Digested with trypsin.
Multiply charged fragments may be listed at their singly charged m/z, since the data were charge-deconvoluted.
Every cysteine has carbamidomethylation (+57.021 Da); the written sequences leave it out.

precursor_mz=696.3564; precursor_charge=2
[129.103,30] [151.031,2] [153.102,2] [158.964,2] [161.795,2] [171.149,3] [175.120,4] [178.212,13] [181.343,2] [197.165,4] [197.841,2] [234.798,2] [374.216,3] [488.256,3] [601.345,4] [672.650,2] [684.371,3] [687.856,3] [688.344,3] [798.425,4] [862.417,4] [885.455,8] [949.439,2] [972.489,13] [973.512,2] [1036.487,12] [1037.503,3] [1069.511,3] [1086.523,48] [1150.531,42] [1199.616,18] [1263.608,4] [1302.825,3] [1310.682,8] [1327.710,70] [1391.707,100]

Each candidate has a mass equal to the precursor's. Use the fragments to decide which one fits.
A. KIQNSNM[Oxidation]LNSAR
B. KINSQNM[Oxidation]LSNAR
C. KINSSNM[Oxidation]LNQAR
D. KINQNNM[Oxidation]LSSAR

KINSSNM[Oxidation]LNQAR, listed as C.

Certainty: 99%
Annotated peaks: prec+ at 1391.707, y10+ at 1150.531, y11-CH4SO+ at 1199.616, y9-CH4SO+ at 972.489, y9+ at 1036.487, y8-CH4SO+ at 885.455, y7+ at 862.417, y11+ at 1263.608, y7-CH4SO+ at 798.425, y5+ at 601.345, y1+ at 175.120, prec-NH3++ at 687.856, y4+ at 488.256, y3+ at 374.216, y8+ at 949.439